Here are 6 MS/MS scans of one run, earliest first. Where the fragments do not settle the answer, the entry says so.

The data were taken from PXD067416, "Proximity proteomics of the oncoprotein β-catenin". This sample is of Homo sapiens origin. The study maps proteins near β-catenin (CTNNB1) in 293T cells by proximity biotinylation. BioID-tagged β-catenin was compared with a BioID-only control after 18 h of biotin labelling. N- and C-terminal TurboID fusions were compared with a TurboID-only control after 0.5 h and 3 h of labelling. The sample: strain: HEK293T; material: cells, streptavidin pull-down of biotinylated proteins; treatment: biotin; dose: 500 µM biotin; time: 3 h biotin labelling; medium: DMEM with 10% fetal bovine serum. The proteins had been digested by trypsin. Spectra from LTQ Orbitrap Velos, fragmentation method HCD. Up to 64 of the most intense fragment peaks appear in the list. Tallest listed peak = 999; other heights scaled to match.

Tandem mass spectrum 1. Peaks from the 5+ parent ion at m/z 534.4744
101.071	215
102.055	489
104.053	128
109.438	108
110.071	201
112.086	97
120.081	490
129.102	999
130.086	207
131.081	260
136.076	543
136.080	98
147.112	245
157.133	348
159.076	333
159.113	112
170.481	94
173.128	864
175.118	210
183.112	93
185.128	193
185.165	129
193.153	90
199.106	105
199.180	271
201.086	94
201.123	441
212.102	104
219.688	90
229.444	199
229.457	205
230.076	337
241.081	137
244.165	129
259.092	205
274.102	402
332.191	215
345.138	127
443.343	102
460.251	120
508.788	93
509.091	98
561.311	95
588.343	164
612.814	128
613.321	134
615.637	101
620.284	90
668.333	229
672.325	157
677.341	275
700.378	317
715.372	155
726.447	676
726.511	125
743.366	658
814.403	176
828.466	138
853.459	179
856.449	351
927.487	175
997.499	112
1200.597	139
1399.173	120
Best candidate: LADRESALASADLEEEIHQKQGQK via the M+2 peak
Confidence: very high
Modified residues: none | Molecular formula: C111H184N34O42 | Calculated monoisotopic mass: 2665.3307 Da | Share of listed intensity explained: 45% | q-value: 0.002
What each peak is: [(129.102, "y1-H2O+"), (743.366, "b7+"), (102.055, "Imm-E"), (274.102, "internal-SAD"), (856.449, "b8+"), (157.133, "a2+"), (677.341, "y11++"), (147.112, "y1+"), (668.333, "y11-H2O++"), (101.071, "Imm-Q"), (332.191, "y3+"), (130.086, "y1-NH3+"), (110.071, "Imm-H"), (185.128, "b2+"), (853.459, "y7+"), (927.487, "b9+"), (588.343, "y5+"), (672.325, "b6+"), (715.372, "a7+"), (613.321, "y10++ 13C"), (612.814, "y10++"), (345.138, "internal-ASAD"), (460.251, "y4+"), (997.499, "b10-NH3+"), (112.086, "Imm-R-NH3")]

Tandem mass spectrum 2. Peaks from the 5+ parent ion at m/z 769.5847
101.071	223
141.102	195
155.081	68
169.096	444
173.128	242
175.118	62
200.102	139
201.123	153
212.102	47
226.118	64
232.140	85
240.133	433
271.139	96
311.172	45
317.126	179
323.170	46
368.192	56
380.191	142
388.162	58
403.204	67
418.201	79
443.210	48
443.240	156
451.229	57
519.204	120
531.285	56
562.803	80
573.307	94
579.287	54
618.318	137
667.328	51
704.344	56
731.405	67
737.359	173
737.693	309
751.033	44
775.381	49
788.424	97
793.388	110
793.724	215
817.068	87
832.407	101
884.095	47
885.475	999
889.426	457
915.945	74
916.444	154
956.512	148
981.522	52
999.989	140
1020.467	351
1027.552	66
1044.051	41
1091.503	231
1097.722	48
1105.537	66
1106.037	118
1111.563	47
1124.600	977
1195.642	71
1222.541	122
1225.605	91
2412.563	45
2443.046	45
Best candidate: SLPQGHFQERPETHSVPAPGGPAAQAAPAAPGLSLGEGR via the M+1 peak
Confidence: moderate
Also possible: SLPQGHFQERPETHSVPAPGGPAAQ[Deamidated]AAPAAPGLSLGEGR (very low)
What each peak is (top candidate): [(885.475, "y9+"), (1124.600, "y12+"), (169.096, "internal-PA"), (240.133, "internal-PAA"), (737.693, "b21+++ 13C"), (173.128, "a2+"), (101.071, "Imm-Q"), (793.724, "b23+++ 13C"), (141.102, "internal-PA-CO"), (737.359, "b21+++"), (443.240, "y9++"), (916.444, "b16++ 13C"), (201.123, "b2+"), (956.512, "y10+"), (380.191, "internal-PAPGG"), (999.989, "b18++"), (200.102, "internal-AQ"), (618.318, "y6+"), (1106.037, "b21++ 13C"), (793.388, "b23+++"), (788.424, "y8+"), (271.139, "internal-AAQ"), (817.068, "b24+++"), (232.140, "y2+"), (562.803, "y12++"), (418.201, "y4+"), (915.945, "b16++"), (1195.642, "y13+"), (155.081, "internal-PG"), (731.405, "y7+"), (1027.552, "y11+"), (1105.537, "b21++"), (226.118, "internal-PQ"), (175.118, "y1+"), (451.229, "internal-PGGPAA"), (531.285, "y5+"), (368.192, "internal-PAAQ"), (212.102, "internal-PGG"), (323.170, "internal-PAPG"), (311.172, "internal-AAPA")]

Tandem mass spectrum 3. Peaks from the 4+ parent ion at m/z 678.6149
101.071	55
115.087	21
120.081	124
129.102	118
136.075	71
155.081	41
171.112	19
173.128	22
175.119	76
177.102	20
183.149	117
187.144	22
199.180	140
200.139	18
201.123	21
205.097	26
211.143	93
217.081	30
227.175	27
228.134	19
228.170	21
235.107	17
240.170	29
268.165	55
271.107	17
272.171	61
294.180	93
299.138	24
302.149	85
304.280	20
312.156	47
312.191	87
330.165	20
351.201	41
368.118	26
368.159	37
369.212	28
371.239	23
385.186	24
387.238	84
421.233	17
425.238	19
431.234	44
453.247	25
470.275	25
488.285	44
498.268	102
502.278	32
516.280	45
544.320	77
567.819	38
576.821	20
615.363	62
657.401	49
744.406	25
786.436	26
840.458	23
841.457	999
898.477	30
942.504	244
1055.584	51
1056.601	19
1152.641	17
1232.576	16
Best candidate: LIDTIPDDKLKLLDC[Carbamidomethyl]GNELLQQR via the M+1 peak
Confidence: high
Modified residues: carbamidomethylation on C15 | Molecular formula: C117H200N32O39S | Calculated monoisotopic mass: 2709.4371 Da | Share of listed intensity explained: 45% | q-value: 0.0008
What each peak is: [(841.457, "y14-H2O++"), (199.180, "a2+"), (294.180, "internal-TIP-H2O"), (312.191, "internal-TIP"), (544.320, "y4+"), (175.119, "y1+"), (101.071, "Imm-Q"), (657.401, "y5+"), (312.156, "internal-IDT-H2O"), (431.234, "y3+"), (227.175, "b2+"), (786.436, "y6+"), (330.165, "internal-IDT"), (425.238, "b4-H2O+"), (1232.576, "y10+")]

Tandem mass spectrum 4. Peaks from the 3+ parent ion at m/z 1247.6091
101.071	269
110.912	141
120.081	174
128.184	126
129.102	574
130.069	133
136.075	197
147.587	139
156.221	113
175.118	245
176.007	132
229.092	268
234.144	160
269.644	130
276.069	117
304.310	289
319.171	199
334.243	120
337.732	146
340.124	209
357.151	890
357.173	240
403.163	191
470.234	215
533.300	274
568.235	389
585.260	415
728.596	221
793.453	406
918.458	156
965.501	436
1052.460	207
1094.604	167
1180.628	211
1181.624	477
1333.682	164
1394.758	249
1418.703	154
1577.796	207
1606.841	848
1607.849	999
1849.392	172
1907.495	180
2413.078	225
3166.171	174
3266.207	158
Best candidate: NNQLDPTSKEDFLN[Deamidated]IC[Carbamidomethyl]IEPDTISKGDFITIGSR via the M+2 peak
Confidence: low
Also possible: NNQLDPTSKEDFLNIC[Carbamidomethyl]IEPDTISKGDFITIGSR via the M+3 peak (very low)
What each peak is (top candidate): [(1607.849, "y15+ 13C"), (357.151, "b3+"), (1606.841, "y15+"), (1181.624, "y11+ 13C"), (965.501, "y9+"), (585.260, "b5+"), (793.453, "y7+"), (568.235, "b5-NH3+"), (533.300, "y5+"), (101.071, "Imm-Q"), (229.092, "b2+"), (1394.758, "y13+"), (175.118, "y1+"), (357.173, "internal-QLD"), (470.234, "b4+"), (1180.628, "y11+"), (340.124, "b3-NH3+"), (319.171, "y3+"), (403.163, "internal-C[Carbamidomethyl]IE"), (120.081, "Imm-F")]

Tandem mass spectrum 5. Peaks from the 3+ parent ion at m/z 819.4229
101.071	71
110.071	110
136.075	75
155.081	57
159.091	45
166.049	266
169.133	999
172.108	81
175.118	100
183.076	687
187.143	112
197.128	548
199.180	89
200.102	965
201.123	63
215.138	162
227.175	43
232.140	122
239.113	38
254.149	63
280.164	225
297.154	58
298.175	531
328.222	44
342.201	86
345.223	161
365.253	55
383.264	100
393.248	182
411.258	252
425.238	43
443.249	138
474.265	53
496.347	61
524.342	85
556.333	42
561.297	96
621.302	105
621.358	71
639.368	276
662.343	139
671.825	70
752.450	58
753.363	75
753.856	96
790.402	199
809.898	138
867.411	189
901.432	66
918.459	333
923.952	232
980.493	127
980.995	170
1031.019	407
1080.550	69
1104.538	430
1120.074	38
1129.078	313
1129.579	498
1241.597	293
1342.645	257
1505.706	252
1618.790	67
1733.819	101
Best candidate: AQPVTLLDIYTHWQQTSELGR
Confidence: very high
Modified residues: none | Molecular formula: C110H170N30O34 | Calculated monoisotopic mass: 2455.2496 Da | Share of listed intensity explained: 91% | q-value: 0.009 | Specificity: one end was not made by the enzyme
What each peak is: [(169.133, "internal-PV-CO"), (200.102, "b2+"), (183.076, "b2-NH3+"), (197.128, "internal-PV"), (298.175, "internal-PVT"), (1129.579, "y19++ 13C"), (1104.538, "y9+"), (1031.019, "y17++"), (918.459, "y8+"), (1129.078, "y19++"), (1241.597, "y10+"), (639.368, "internal-PVTLLD"), (1342.645, "y11+"), (411.258, "internal-PVTL"), (1505.706, "y12+"), (923.952, "y15++"), (280.164, "internal-PVT-H2O"), (790.402, "y7+"), (867.411, "y14++"), (980.995, "y16++ 13C"), (215.138, "internal-TL"), (345.223, "y3+"), (662.343, "y6+"), (443.249, "internal-TLLD"), (809.898, "y13++"), (980.493, "y16++"), (232.140, "y2+"), (187.143, "internal-TL-CO"), (110.071, "Imm-H"), (621.302, "y10++"), (1733.819, "y14+"), (175.118, "y1+"), (561.297, "y5+"), (199.180, "internal-LL-CO"), (342.201, "internal-LLD"), (524.342, "internal-PVTLL"), (172.108, "a2+"), (753.363, "y12++"), (136.075, "Imm-Y"), (101.071, "Imm-Q"), (671.825, "y11++"), (1080.550, "y18++"), (1618.790, "y13+"), (901.432, "y8-NH3+"), (201.123, "internal-VT"), (297.154, "b3+"), (474.265, "y4+"), (159.091, "Imm-W"), (328.222, "internal-TLL"), (227.175, "internal-LL"), (1120.074, "y19-H2O++"), (239.113, "internal-TH")]

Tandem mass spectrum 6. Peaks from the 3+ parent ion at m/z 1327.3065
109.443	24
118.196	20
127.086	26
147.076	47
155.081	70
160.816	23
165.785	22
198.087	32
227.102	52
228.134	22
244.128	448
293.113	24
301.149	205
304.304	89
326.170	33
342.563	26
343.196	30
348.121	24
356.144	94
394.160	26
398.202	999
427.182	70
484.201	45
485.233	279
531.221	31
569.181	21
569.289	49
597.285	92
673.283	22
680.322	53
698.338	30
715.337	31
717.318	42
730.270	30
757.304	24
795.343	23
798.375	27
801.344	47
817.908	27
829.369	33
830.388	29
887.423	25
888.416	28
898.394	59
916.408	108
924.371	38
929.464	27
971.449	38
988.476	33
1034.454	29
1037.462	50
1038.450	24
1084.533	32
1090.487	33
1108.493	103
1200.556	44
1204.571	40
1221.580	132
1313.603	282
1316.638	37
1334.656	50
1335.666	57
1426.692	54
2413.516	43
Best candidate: YETLC[Carbamidomethyl]QELALITQAVQSEMLETIPEEAGITMSPGPQ via the M+2 peak
Confidence: high
Modified residues: carbamidomethylation on C5 | Molecular formula: C171H277N41O61S3 | Calculated monoisotopic mass: 3976.8996 Da | Share of listed intensity explained: 74% | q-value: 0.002
What each peak is: [(398.202, "y4+"), (244.128, "y2+"), (1313.603, "y13+"), (485.233, "y5+"), (301.149, "y3+"), (1221.580, "b10+"), (1108.493, "b9+"), (356.144, "internal-PEE"), (597.285, "internal-PEEAGI"), (427.182, "internal-PEEA"), (155.081, "internal-PG"), (1335.666, "b11+ 13C"), (1426.692, "y14+"), (227.102, "y2-NH3+"), (1037.462, "b8+"), (1334.656, "b11+"), (147.076, "y1+"), (484.201, "internal-PEEAG"), (717.318, "y7+"), (924.371, "b7+"), (1316.638, "b11-H2O+"), (1090.487, "b9-H2O+"), (531.221, "internal-LC[Carbamidomethyl]QE"), (343.196, "internal-ITQ"), (127.086, "internal-PG-CO"), (394.160, "b3+"), (887.423, "y9+"), (348.121, "internal-SEM"), (293.113, "b2+"), (228.134, "internal-VQ")]